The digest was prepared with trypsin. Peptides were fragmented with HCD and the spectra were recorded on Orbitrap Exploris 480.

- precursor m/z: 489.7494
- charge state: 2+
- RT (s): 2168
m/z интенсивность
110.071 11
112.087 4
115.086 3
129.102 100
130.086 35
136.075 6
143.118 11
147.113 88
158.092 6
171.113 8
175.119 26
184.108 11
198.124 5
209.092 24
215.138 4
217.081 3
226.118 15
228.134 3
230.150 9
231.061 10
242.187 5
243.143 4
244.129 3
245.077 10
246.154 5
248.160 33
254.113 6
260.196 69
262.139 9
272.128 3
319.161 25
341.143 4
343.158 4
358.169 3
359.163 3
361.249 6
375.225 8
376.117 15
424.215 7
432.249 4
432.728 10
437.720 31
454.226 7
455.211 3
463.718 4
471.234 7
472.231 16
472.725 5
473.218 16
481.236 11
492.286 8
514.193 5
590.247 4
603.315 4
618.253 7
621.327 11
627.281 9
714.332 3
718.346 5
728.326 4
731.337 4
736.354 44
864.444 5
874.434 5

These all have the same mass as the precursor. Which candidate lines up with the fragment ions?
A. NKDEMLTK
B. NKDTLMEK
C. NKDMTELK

Option A.

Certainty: confident
Marked peaks: {"147.11": "y1", "248.16": "y2", "492.29": "y4", "621.33": "y5", "736.35": "y6", "864.44": "y7", "432.73": "y7^2", "243.14": "b2", "358.17": "b3", "618.25": "b5", "731.34": "b6", "129.10": "y1-18", "130.09": "y1-17", "230.15": "y2-18", "603.32": "y5-18", "718.35": "y6-18", "424.22": "y7-17^2", "226.12": "b2-17", "341.14": "b3-17", "481.24": "p-17^2", "376.12": "internal-DEM"}